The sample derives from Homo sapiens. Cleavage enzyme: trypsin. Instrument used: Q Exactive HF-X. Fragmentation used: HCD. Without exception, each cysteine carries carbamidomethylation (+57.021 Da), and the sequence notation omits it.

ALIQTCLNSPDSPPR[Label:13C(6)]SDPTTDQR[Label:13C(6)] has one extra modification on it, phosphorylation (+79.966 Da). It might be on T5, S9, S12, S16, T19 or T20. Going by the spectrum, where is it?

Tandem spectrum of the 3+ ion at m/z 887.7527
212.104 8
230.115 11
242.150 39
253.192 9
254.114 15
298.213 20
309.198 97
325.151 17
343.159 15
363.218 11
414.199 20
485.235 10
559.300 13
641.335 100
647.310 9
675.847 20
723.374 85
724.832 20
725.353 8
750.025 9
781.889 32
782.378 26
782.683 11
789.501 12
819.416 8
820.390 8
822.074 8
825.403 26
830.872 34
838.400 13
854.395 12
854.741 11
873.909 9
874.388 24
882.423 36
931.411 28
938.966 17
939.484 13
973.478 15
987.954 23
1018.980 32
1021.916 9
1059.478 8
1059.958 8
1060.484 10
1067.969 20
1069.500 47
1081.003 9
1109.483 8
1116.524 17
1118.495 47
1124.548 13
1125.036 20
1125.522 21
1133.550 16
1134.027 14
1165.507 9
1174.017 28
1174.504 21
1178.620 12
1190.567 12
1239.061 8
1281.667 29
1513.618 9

ALIQTCLNSPDS[Phospho]PPR[Label:13C(6)]SDPTTDQR[Label:13C(6)], with S12 as the site. S12 accounts for y12++ at 724.832 and y14++ at 830.872, which S9 cannot do. Checked against y11++ at 641.335 and y11 at 1281.667: S12 fits, no fit for S16. Agreement with y14++ at 830.872, y15++ at 874.388 and y16++ at 931.411 is found for S12 but not for T5.

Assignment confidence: 99%
Ion assignments: 641.335 y11++, 309.198 y2, 723.374 y6, 1118.495 y19++, 1069.500 y19-H3PO4++, 242.150 internal-IQ, 882.423 y16-H3PO4++, 830.872 y14++, 781.889 y14-H3PO4++, 1018.980 y18-H3PO4++, 1281.667 y11, 931.411 y16++, 1174.017 y20-NH3++, 825.403 y15-H3PO4++, 874.388 y15++, 987.954 y17++, 1067.969 y18++, 724.832 y12++, 298.213 b3, 675.847 y12-H3PO4++, 938.966 y17-H3PO4++, 838.400 y7, 230.115 internal-QT, 1060.484 b19-NH3++, 820.390 y7-H2O, 212.104 internal-QT-H2O, 1239.061 y21++, 1109.483 y19-H2O++